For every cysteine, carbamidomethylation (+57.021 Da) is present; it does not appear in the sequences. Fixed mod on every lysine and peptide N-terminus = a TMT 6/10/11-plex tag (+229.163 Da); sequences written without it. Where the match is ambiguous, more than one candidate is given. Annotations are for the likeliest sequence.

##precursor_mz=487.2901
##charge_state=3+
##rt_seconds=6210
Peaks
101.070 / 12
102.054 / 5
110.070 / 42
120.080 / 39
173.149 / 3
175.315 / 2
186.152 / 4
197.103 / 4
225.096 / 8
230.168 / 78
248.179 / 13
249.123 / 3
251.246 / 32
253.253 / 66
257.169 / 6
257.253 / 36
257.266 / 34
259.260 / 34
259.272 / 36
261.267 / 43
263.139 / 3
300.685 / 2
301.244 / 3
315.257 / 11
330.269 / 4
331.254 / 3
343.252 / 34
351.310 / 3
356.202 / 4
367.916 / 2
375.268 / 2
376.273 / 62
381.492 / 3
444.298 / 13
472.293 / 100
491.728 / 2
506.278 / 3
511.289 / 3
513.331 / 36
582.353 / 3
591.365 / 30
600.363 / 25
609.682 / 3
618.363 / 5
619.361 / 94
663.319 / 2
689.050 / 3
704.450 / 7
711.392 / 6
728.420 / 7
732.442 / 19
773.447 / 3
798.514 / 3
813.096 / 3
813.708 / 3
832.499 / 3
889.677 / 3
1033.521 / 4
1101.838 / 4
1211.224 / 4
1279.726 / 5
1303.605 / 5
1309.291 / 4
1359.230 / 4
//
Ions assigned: 101.07: Q immonium, 102.05: E immonium, 110.07: H immonium, 120.08: F immonium, 197.10: int. SH-CO, 225.10: int. SH, 230.17: whole tag, 257.17: y2 2+, 300.69: y3 2+, 315.26: a1, 343.25: b1, 356.20: y4-NH3 2+, 376.27: y1, 444.30: a2, 472.29: b2, 513.33: y2, 582.35: y3-H2O, 591.37: a3, 600.36: y3, 619.36: b3, 704.45: a4, 711.39: y4-NH3, 728.42: y4, 732.44: b4
Candidate sequences:
1) IEFLQSHK: 99%
Formula: C62[13C]8H112N14[15N]2O17 | Matched intensity: 62% | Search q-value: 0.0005 | Measured neutral mass: 1458.848 Da | Order taken from the database: none

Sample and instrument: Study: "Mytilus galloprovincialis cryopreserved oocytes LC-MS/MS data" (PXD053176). The biological source of the sample is Mytilus galloprovincialis. The sample: material: oocytes; multiplexed conditions: seawater control, DMSO 1.5 M, ethylene glycol 1.5 M, each cryoprotectant with flash freezing or monitored slow freezing; fraction: 7. The protein sample was treated with trypsin for digestion. The mass spectrometer used for acquisition was LTQ Orbitrap Elite.